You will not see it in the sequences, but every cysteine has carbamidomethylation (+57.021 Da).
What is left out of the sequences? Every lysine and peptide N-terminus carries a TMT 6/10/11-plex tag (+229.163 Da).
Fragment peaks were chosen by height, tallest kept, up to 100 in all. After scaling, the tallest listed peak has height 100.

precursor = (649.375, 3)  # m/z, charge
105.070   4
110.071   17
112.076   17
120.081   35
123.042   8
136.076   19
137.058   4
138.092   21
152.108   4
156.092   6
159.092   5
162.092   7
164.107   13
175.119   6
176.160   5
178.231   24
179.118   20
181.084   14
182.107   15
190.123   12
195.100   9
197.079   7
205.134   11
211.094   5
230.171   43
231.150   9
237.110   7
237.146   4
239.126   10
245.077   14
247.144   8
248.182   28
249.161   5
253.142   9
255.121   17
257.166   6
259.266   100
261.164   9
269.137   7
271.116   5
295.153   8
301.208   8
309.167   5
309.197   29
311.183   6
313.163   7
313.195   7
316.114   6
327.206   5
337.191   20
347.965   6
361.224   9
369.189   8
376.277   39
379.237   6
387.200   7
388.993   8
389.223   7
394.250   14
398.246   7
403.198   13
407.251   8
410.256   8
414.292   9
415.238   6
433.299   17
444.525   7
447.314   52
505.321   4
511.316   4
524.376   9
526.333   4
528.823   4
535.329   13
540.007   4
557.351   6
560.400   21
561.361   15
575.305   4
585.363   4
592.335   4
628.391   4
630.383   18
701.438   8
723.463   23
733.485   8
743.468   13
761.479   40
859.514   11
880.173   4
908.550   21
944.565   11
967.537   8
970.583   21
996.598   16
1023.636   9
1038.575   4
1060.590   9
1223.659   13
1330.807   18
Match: ALFSIFAQ(+0.98)DYLAK
Confidence: confident, 98%
Modifications: deamidation on Q8
Molecular formula: C88[13C]8H146N16[15N]2O24
Calculated mass: 1945.0966 Da
Share of listed intensity explained: 31%
Bond coverage: 10 of 12
Source protein: Spore coat protein I (cotI, O34656)
Taxon: Bacillus subtilis
Assigned peaks:
447.314  y2
230.171  intact tag
761.479  b5
376.277  y1
120.081  immonium F
723.463  y4
560.400  y3
908.550  b6
136.076  immonium Y
630.383  b4-H2O
561.361  b3
1223.659  b9
743.468  b5-H2O
414.292  b2
733.485  a5
301.208  b1
967.537  y6
316.114  int AQ(+0.98)D
1038.575  y7

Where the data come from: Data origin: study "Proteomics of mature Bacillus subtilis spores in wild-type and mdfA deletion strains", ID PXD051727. Organism(s): Bacillus subtilis PY79. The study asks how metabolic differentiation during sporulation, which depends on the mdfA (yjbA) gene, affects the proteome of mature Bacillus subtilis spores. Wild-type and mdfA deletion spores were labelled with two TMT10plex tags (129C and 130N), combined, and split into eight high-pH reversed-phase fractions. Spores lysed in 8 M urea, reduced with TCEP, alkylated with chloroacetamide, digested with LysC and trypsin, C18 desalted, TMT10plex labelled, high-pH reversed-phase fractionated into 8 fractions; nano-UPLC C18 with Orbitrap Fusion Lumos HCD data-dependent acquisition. Sample details: strain: PY79; material: mature spores; extract: high pH reversed-phase peptide fraction; fraction: 7. The digest was prepared with trypsin.